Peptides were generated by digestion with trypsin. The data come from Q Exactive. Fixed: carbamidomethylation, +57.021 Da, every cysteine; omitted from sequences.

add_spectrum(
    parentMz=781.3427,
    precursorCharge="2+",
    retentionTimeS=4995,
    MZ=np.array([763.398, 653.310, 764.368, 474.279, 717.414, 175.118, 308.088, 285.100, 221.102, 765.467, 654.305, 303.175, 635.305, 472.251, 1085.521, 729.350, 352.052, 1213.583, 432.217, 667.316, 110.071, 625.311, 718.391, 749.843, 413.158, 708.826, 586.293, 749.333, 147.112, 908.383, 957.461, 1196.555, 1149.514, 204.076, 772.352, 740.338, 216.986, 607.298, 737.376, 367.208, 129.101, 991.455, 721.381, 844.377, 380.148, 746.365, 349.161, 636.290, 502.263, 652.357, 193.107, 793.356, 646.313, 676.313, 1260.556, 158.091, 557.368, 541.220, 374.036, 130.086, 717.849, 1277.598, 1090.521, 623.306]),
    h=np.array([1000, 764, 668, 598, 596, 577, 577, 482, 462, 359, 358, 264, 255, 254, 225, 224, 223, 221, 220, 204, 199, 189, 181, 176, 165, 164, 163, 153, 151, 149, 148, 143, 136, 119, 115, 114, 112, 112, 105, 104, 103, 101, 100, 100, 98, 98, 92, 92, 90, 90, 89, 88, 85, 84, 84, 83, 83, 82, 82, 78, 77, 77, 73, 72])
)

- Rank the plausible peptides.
  * M[Oxidation]HQQIDM[Oxidation]VDEQR (0.99)

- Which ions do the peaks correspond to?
    110.071 H immonium
  158.091 y1-NH3
  175.118 y1
  221.102 b2-CH4SO
  285.100 b2
  303.175 y2
  349.161 b3-CH4SO
  413.158 b3
  432.217 y3
  541.220 b4
  636.290 b5-H2O
  646.313 y5
  654.305 b5
  729.350 y6-CH4SO
  749.333 precursor-CH4SO++
  793.356 y6
  844.377 y7-CH4SO
  908.383 y7
  957.461 y8-CH4SO
  1085.521 y9-CH4SO
  1149.514 y9
  1213.583 y10-CH4SO
  1260.556 y10-NH3
  1277.598 y10

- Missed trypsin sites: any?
  No, none.

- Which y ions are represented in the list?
  y1, y2, y3, y5, y6, y7, y9 and y10.